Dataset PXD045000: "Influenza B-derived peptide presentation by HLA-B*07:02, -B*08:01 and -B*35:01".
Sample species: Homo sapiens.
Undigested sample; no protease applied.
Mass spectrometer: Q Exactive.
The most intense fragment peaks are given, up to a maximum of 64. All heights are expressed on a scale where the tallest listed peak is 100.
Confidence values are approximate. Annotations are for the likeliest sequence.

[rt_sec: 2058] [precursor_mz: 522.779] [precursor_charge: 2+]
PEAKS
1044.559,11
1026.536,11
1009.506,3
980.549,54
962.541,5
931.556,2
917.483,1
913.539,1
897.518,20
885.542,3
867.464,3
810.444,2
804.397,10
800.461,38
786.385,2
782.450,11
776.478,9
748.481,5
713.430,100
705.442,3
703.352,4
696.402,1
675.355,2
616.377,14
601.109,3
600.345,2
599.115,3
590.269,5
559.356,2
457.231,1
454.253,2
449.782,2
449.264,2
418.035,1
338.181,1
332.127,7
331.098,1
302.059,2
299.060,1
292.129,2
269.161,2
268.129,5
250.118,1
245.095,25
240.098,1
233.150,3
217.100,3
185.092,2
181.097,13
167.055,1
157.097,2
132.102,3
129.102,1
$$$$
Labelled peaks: 132.102 y(1) +L | 233.150 y(2) +T | 559.356 y(5) +GRI | 616.377 y(6) +G | 713.430 y(7) +P | 800.461 y(8) +S | 897.518 y(9) +P | 449.264 y(9)(2+) | 245.095 b(2) +M[+15.9949]P | 332.127 b(3) +S | 457.231 b(9)(2+) | 696.402 y(7)-NH3 | 782.450 y(8)-H2O | 181.097 b(2)-CH4SO | 268.129 b(3)-CH4SO | 217.100 a(2) | 157.097 int PS-CO | 185.092 int PS
Sequences that fit:
#1 M[+15.9949]PSPGGRITL - 99%
Mods: oxidation on M1; Theoretical neutral mass: 1043.5434 Da; Share of listed intensity explained: 60%; Backbone bonds with an ion: 7 of 9; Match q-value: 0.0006; Organism: Homo sapiens; Residues the ladder does not order: G6-I8